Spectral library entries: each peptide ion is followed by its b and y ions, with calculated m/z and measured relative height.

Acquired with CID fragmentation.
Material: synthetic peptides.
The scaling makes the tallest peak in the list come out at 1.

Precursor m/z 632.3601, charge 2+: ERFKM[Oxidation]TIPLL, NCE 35
pico m/z 245.1860, int. 0.030 = y2
pico m/z 286.1510, int. 0.010 = b2
pico m/z 342.2387, int. 0.520 = y3
pico m/z 455.3228, int. 0.020 = y4
pico m/z 461.7444, int. 0.030 = b7++
pico m/z 510.2708, int. 0.070 = b8++
pico m/z 561.3143, int. 0.050 = b4
pico m/z 566.8128, int. 0.250 = b9++
pico m/z 567.8388, int. 0.110 = y9++
pico m/z 708.3497, int. 0.020 = b5
pico m/z 809.3975, int. 0.030 = b6
pico m/z 922.4815, int. 1.000 = b7

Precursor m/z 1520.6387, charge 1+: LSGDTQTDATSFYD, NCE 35
pico m/z 602.2780, int. 0.031 = b6
pico m/z 632.2562, int. 0.062 = y5
pico m/z 703.2933, int. 0.185 = y6
pico m/z 818.3203, int. 0.308 = y7
pico m/z 889.3898, int. 0.415 = b9
pico m/z 919.3680, int. 0.200 = y8
pico m/z 990.4374, int. 0.385 = b10
pico m/z 1047.4265, int. 0.138 = y9
pico m/z 1077.4695, int. 0.261 = b11
pico m/z 1148.4742, int. 0.200 = y10
pico m/z 1224.5378, int. 0.800 = b12
pico m/z 1320.5226, int. 0.169 = y12
pico m/z 1387.6012, int. 1.000 = b13
pico m/z 1407.5547, int. 0.031 = y13

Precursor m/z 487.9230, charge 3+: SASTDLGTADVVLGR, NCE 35
pico m/z 159.0764, int. 0.034 = b2
pico m/z 175.1190, int. 0.069 = y1
pico m/z 222.6501, int. 0.069 = y4++
pico m/z 232.1404, int. 0.517 = y2
pico m/z 246.1084, int. 0.034 = b3
pico m/z 272.1843, int. 0.172 = y5++
pico m/z 329.6978, int. 0.103 = y6++
pico m/z 345.2245, int. 0.759 = y3
pico m/z 365.2163, int. 0.103 = y7++
pico m/z 415.7402, int. 0.069 = y8++
pico m/z 444.2929, int. 1.000 = y4
pico m/z 462.1831, int. 0.069 = b5
pico m/z 500.7929, int. 0.448 = y10++
pico m/z 543.3613, int. 0.138 = y5
pico m/z 558.3064, int. 0.103 = y11++
pico m/z 575.2672, int. 0.069 = b6
pico m/z 608.8303, int. 0.069 = y12++
pico m/z 652.3463, int. 0.069 = y13++
pico m/z 658.3882, int. 0.172 = y6
pico m/z 729.4254, int. 0.034 = y7
pico m/z 919.4003, int. 0.069 = b10
pico m/z 1018.4688, int. 0.034 = b11

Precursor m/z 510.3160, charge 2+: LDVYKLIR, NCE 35
pico m/z 175.1190, int. 0.070 = y1
pico m/z 229.1183, int. 0.110 = b2
pico m/z 265.1947, int. 0.020 = y4++
pico m/z 288.2030, int. 0.100 = y2
pico m/z 310.1761, int. 0.050 = b5++
pico m/z 328.1867, int. 0.110 = b3
pico m/z 346.7263, int. 0.140 = y5++
pico m/z 396.2605, int. 1.000 = y6++
pico m/z 401.2871, int. 0.360 = y3
pico m/z 423.2602, int. 0.020 = b7++
pico m/z 453.7740, int. 0.510 = y7++
pico m/z 491.2500, int. 0.080 = b4
pico m/z 529.3820, int. 0.500 = y4
pico m/z 619.3450, int. 0.020 = b5
pico m/z 692.4454, int. 0.650 = y5
pico m/z 732.4291, int. 0.070 = b6
pico m/z 791.5138, int. 0.250 = y6
pico m/z 845.5131, int. 0.070 = b7
pico m/z 906.5407, int. 0.080 = y7

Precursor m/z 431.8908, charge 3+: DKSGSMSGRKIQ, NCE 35
pico m/z 147.0764, int. 0.030 = y1
pico m/z 244.1292, int. 0.060 = b2
pico m/z 301.1927, int. 0.010 = y5++
pico m/z 331.1612, int. 0.020 = b3
pico m/z 344.7086, int. 0.020 = y6++
pico m/z 375.6580, int. 0.010 = b8++
pico m/z 388.1827, int. 0.280 = b4
pico m/z 410.2289, int. 0.040 = y7++
pico m/z 453.7449, int. 0.030 = y8++
pico m/z 475.2147, int. 0.020 = b5
pico m/z 482.2556, int. 0.260 = y9++
pico m/z 517.7560, int. 0.150 = b10++
pico m/z 525.7717, int. 1.000 = y10++
pico m/z 574.2980, int. 0.080 = b11++
pico m/z 589.8192, int. 0.020 = y11++
pico m/z 601.3780, int. 0.020 = y5
pico m/z 688.4100, int. 0.020 = y6